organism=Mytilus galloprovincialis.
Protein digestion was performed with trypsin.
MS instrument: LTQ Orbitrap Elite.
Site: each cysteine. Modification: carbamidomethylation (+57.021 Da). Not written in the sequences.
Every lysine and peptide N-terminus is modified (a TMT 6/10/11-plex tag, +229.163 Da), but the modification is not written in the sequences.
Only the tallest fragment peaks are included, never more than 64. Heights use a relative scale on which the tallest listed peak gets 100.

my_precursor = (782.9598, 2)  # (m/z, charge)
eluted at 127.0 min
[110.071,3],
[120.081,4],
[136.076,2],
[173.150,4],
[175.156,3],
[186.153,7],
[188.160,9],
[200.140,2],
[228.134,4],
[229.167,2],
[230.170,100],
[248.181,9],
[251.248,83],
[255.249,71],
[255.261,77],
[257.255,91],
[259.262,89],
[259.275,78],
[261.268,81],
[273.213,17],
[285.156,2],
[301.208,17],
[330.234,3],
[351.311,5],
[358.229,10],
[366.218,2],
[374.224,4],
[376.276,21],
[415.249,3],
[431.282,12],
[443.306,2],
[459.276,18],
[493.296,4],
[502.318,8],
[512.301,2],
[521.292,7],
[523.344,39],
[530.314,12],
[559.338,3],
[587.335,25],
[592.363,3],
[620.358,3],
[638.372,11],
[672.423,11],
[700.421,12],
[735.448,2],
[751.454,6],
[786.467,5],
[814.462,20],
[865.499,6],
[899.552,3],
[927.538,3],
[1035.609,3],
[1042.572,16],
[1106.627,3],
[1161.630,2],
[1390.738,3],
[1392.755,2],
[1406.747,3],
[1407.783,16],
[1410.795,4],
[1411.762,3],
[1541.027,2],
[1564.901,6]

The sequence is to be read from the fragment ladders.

At charge 2+, a precursor m/z of 782.9598 gives a neutral mass of 1563.905 Da.

From the C-terminus, the y series, with water plus one proton (19.018) as its origin:
y1 376.276: +357.258 = K(+229.16)
y2 523.344: +147.068 = F
y3 638.372: +115.028 = D
y4 751.454: +113.082 = L/I
y5 865.499: +114.045 = N
y7 1035.609: +170.110 = perhaps A + V, or G + L/I (order unknown)
From the final y ion to the full peptide (MH+): 529.30 = perhaps H + Y, or N + W, after taking off the terminal +229.16 (order unknown)

Reading the b ions from the N-terminus, with a proton (1.007) as the start:
b1 301.208: +300.201 = A with the terminal +229.16
b2 358.229: +57.021 = G
b3 459.276: +101.047 = T
b4 530.314: +71.038 = A
b5 587.335: +57.021 = G
b6 700.421: +113.086 = L/I
b7 814.462: +114.041 = N
b8 927.538: +113.076 = L/I
b9 1042.572: +115.034 = D
How far from the last b ion to MH+ minus water? 504.33 = perhaps F + K(+229.16) (order unknown)

Match: AGTAGLNLDFK, calculated mass 1563.903 Da. The steps do not tell L from I, so the letters chosen there are not shown by the ladders.

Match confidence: 0.99
Peak identities: 376.276: y1 | 523.344: y2 | 638.372: y3 | 751.454: y4 | 865.499: y5 | 1035.609: y7 | 301.208: b1 | 358.229: b2 | 459.276: b3 | 530.314: b4 | 587.335: b5 | 700.421: b6 | 814.462: b7 | 927.538: b8 | 1042.572: b9 | 620.358: y3-18 | 512.301: b4-18 | 273.213: a1 | 330.234: a2 | 431.282: a3 | 502.318: a4 | 559.338: a5 | 672.423: a6 | 786.467: a7 | 899.552: a8 | 1564.901: prec | 285.156: int. GLN | 120.081: immonium F | 230.170: intact tag